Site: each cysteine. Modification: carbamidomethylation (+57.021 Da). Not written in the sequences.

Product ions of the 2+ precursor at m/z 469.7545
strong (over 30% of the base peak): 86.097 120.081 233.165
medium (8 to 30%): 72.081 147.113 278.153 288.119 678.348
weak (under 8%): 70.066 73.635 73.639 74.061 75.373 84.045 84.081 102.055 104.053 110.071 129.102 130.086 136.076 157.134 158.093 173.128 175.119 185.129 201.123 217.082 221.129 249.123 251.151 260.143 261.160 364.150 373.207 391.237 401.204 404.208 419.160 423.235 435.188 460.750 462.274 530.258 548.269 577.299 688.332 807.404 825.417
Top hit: LFTDAIMK
Certainty: confident, 99%
Modifications: none; Elemental formula: C43H71N9O12S; Calculated mass: 937.4943 Da; Precursor mass error: +0.2 ppm; Matched intensity: 87%; Bonds covered: 7 of 7; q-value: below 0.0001; Source protein: Hsp70-interacting protein N-terminal domain-containing protein (NEMVEDRAFT_v1g79755, A7RFM8); Location: 129-136
Peaks accounted for:
86.097: immonium L/I
120.081: immonium F
233.165: a2
678.348: y6
278.153: y2
288.119: internal TDA
147.113: y1
129.102: y1-18
261.160: b2
401.204: internal TDAI
462.274: y4
84.081: immonium K-17
825.417: y7
130.086: y1-17
577.299: y5
435.188: internal FTDA
104.053: immonium M
391.237: y3
404.208: y7-18^2+
807.404: y7-18
217.082: internal TD
74.061: immonium T
249.123: internal FT
221.129: internal FT-28
530.258: b5-18
548.269: b5
260.143: y2-18
460.750: parent-18^2+
364.150: internal FTD
185.129: internal AI
157.134: internal AI-28

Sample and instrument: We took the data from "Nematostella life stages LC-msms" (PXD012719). Sample origin: Nematostella vectensis. Proteins were digested with trypsin. Mass spectrometer Q Exactive, fragmentation HCD.